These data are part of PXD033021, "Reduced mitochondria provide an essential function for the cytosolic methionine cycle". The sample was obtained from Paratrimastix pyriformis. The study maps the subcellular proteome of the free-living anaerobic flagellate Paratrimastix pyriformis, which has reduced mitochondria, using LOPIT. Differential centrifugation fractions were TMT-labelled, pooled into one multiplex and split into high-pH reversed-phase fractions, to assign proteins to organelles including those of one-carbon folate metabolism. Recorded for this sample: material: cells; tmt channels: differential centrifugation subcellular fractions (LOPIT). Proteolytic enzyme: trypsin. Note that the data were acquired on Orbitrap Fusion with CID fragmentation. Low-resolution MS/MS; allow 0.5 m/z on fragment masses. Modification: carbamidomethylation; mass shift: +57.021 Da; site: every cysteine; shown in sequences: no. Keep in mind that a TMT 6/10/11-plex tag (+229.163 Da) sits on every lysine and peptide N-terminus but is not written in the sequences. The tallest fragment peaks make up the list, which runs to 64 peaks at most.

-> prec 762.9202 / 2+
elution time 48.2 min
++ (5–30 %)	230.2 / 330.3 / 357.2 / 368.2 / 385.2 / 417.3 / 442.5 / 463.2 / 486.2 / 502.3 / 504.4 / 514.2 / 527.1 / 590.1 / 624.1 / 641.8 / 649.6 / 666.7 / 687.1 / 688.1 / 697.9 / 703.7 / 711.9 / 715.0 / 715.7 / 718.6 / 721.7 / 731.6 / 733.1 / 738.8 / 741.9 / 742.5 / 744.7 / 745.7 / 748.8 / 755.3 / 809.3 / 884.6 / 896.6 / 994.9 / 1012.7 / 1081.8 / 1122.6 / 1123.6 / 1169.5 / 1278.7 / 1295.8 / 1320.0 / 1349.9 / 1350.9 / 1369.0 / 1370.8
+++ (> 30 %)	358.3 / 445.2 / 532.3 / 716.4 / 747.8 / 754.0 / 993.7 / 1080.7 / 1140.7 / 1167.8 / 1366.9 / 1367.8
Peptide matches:
- QSSPSPAQQPLR	99%
Modifications: only the fixed ones; Formula: C62[13C]4H110N19[15N]O21; Mass error: -0.0 ppm; Matched intensity: 53%; Backbone bonds with an ion: 9 of 11; From protein: Uncharacterized protein (PAPYR_1418, A0ABQ8UV21); Organism: Paratrimastix pyriformis; Stretches of unproven order: P6-A7, P10-L11
Fragment ions: 330.3 a1, 358.3 b1, 385.2 y3, 417.3 a2, 445.2 b2, 504.4 a3, 532.3 b3, 716.4 b5, 754.0 precursor-H2O^2, 884.6 b7, 896.6 y8, 993.7 y9, 1012.7 b8, 1080.7 y10, 1081.8 y10+i, 1122.6 b9-H2O, 1140.7 b9, 1167.8 y11, 1350.9 b11